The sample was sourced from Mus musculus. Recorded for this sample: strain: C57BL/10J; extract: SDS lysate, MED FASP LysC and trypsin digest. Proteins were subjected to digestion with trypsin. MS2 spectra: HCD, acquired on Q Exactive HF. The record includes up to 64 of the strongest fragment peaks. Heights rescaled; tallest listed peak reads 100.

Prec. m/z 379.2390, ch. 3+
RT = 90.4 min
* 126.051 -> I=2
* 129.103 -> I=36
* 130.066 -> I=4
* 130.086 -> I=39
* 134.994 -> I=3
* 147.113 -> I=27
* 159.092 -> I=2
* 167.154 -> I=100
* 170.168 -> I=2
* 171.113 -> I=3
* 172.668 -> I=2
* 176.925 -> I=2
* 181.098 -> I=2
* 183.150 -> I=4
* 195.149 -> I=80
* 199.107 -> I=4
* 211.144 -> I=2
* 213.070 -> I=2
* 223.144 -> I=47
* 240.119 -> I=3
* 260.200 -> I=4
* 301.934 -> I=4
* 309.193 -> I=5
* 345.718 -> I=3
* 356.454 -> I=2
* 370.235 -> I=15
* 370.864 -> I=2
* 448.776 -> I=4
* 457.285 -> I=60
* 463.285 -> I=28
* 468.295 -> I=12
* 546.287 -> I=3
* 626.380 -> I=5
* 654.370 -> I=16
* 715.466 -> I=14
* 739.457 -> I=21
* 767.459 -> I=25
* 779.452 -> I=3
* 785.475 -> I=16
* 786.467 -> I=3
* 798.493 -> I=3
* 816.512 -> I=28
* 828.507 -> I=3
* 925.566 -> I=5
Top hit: LPKALCLHLK (favoured, 65%)
Assigned peaks: 147.113 y1; 260.200 y2; 925.566 y8; 463.285 y8 2+; 309.193 y8 3+; 211.144 b2; 626.380 b6; 739.457 b7; 370.235 b7 2+; 129.103 y1-H2O; 130.086 y1-NH3; 183.150 a2